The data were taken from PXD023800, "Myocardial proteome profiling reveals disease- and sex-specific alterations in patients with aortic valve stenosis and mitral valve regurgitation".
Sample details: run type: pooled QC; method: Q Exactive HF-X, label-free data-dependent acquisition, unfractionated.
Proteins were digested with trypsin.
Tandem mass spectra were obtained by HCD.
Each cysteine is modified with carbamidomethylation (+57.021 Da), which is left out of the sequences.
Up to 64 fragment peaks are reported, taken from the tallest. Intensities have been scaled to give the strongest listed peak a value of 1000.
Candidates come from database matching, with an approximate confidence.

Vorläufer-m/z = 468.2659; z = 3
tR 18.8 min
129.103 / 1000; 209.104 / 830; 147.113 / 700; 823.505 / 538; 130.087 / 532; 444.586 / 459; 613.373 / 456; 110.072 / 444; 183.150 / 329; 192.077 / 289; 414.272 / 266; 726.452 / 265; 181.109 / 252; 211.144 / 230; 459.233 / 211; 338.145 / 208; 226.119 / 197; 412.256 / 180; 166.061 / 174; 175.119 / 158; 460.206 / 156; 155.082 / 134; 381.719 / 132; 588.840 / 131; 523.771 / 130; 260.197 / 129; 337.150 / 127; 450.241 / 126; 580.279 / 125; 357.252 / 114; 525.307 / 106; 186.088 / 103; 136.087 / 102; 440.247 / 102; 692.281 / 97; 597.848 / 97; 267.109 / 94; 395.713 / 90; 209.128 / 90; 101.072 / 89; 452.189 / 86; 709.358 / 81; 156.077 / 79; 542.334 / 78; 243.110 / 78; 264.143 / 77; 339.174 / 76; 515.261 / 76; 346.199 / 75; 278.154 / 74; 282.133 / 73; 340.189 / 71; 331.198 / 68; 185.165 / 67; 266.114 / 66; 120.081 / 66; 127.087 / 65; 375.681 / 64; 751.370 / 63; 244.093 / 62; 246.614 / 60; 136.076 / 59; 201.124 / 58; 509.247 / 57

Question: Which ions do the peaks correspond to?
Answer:
101.07 → imm. Q
110.07 → imm. H
127.09 → GP-CO internal
129.10 → y1-H2O
130.09 → y1-NH3
147.11 → y1
155.08 → GP internal
181.11 → a2
183.15 → PL-CO internal
186.09 → QG internal
209.10 → b2
211.14 → PL internal
244.09 → EN internal
260.20 → y2
267.11 → HE internal
282.13 → b5-NH3++
338.15 → b3
339.17 → b6++
357.25 → y3
395.71 → b7++
412.26 → y8++
414.27 → y4
444.59 → y12+++
452.19 → b4
509.25 → HENK internal
515.26 → b10-NH3++
523.77 → b10++
525.31 → y5-NH3
542.33 → y5
580.28 → b5
588.84 → y11-H2O++
597.85 → y11++
613.37 → y6
726.45 → y7
823.51 → y8

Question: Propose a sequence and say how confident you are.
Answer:
1. AHENKPLAQGPLK (prob. 99%)